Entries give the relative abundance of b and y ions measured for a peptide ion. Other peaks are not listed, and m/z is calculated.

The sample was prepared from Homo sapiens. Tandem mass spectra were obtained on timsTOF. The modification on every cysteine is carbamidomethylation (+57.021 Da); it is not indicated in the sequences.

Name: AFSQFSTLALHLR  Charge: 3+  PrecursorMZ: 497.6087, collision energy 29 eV
[
425.2619 / 34 <y3+>
434.2034 / 54 <b4+>
455.7771 / 58 <y8++>
538.3460 / 34 <y4+>
609.3831 / 45 <y5+>
636.8566 / 100 <y11++>
722.4672 / 41 <y6+>
823.5148 / 36 <y7+>
910.5469 / 88 <y8+>
1057.6152 / 32 <y9+>
]

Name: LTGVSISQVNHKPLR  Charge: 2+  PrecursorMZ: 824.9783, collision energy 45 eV
[
371.2289 / 74 <b4+>
385.2558 / 100 <y3+>
513.3508 / 62 <y4+>
650.4097 / 49 <y5+>
658.3770 / 54 <b7+>
764.4526 / 53 <y6+>
863.5210 / 53 <y7+>
885.5040 / 46 <b9+>
1078.6116 / 91 <y9+>
1191.6957 / 22 <y10+>
1278.7277 / 19 <y11+>
1434.8176 / 83 <y13+>
]

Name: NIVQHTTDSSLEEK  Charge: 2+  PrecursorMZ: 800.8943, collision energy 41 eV
[
276.1554 / 59 <y2+>
327.2027 / 100 <b3+>
405.1980 / 31 <y3+>
455.2613 / 21 <b4+>
518.2820 / 48 <y4+>
592.3202 / 29 <b5+>
605.3141 / 69 <y5+>
692.3461 / 11 <y6+>
693.3679 / 30 <b6+>
794.4155 / 51 <b7+>
807.3730 / 20 <y7+>
908.4207 / 36 <y8+>
909.4424 / 34 <b8+>
996.4745 / 73 <b9+>
1009.4684 / 45 <y9+>
1146.5273 / 29 <y10+>
1196.5906 / 41 <b11+>
1373.6543 / 27 <y12+>
1454.6758 / 15 <b13+>
]

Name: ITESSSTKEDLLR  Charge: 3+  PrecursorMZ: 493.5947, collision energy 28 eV
[
401.2871 / 33 <y3+>
481.2693 / 19 <y8++>
516.3140 / 31 <y4+>
568.3013 / 64 <y10++>
632.8226 / 100 <y11++>
645.3566 / 44 <y5+>
683.3464 / 82 <y12++>
773.4516 / 31 <y6+>
874.4993 / 32 <y7+>
961.5313 / 20 <y8+>
1048.5634 / 23 <y9+>
1135.5953 / 15 <y10+>
]

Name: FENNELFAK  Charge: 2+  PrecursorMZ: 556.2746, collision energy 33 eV
[
277.1183 / 31 <b2+>
365.2183 / 100 <y3+>
478.3024 / 61 <y4+>
607.3450 / 21 <y5+>
721.3879 / 71 <y6+>
747.3308 / 41 <b6+>
835.4308 / 58 <y7+>
964.4734 / 46 <y8+>
]

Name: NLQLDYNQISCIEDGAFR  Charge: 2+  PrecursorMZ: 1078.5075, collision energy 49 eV
[
356.1928 / 100 <b3+>
469.2769 / 64 <b4+>
584.3038 / 75 <b5+>
694.3155 / 53 <y6+>
807.3995 / 19 <y7+>
967.4302 / 43 <y8+>
989.4687 / 31 <b8+>
1054.4623 / 30 <y9+>
1102.5527 / 8 <b9+>
1167.5463 / 70 <y10+>
1409.6478 / 16 <y12+>
]

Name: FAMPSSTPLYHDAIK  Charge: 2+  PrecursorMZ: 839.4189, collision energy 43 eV
[
446.2609 / 47 <y4+>
534.2381 / 100 <b5+>
583.3198 / 92 <y5+>
956.5200 / 26 <y8+>
1328.6844 / 27 <y12+>
]